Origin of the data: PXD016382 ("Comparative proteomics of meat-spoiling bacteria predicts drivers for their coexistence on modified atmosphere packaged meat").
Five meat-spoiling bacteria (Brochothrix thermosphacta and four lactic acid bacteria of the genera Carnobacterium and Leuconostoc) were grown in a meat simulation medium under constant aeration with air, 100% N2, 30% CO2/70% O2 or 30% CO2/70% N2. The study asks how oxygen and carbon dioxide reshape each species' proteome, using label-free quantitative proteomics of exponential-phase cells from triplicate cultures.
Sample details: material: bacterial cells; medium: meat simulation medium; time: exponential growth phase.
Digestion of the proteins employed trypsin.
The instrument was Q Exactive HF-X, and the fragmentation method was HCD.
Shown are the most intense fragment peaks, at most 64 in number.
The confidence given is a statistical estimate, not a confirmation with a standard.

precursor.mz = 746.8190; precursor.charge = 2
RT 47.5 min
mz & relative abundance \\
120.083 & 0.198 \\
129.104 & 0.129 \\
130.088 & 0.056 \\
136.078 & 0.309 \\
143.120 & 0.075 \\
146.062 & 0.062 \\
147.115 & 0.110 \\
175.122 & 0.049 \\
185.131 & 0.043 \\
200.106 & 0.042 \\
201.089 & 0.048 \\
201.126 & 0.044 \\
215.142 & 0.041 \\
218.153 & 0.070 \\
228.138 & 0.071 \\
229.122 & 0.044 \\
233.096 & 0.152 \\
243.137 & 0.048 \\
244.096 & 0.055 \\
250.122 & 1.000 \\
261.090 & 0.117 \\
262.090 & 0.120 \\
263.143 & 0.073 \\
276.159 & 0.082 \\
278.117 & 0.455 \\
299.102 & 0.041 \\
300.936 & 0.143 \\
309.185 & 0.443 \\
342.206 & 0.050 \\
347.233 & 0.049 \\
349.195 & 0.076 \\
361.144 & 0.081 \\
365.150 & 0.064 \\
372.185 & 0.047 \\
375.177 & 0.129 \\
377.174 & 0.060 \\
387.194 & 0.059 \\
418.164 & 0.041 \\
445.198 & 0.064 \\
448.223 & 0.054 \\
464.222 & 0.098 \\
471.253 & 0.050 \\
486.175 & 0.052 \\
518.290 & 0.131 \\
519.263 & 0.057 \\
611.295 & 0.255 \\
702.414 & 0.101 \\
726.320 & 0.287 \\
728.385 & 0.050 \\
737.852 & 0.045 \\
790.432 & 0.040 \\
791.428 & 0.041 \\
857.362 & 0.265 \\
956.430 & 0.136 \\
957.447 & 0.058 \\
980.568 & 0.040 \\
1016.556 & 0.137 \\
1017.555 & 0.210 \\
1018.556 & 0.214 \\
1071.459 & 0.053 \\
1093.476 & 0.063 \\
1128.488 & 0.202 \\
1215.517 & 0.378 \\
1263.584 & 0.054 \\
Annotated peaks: 147.115 y1 +K; 218.153 y2 +A; 349.195 y3 +M; 464.222 y4 +D; 611.295 y5 +F; 726.320 y6 +N[Deamidated]; 857.362 y7 +M; 956.430 y8 +V; 1071.459 y9 +D; 1128.488 y10 +G; 1215.517 y11 +S; 278.117 b2 +NY; 365.150 b3 +S; 129.104 y1-18; 130.088 y1-17; 201.126 y2-17; 261.090 b2-17; 250.122 a2; 120.083 immonium F; 136.078 immonium Y
Ranking:
1) NYSGDVMN[Deamidated]FDMAK - confident, 99%
PTMs: deamidation on N8
Intensity explained: 54%
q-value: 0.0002
Measured neutral mass: 1491.623 Da
Residues the ladder does not order: N1-Y2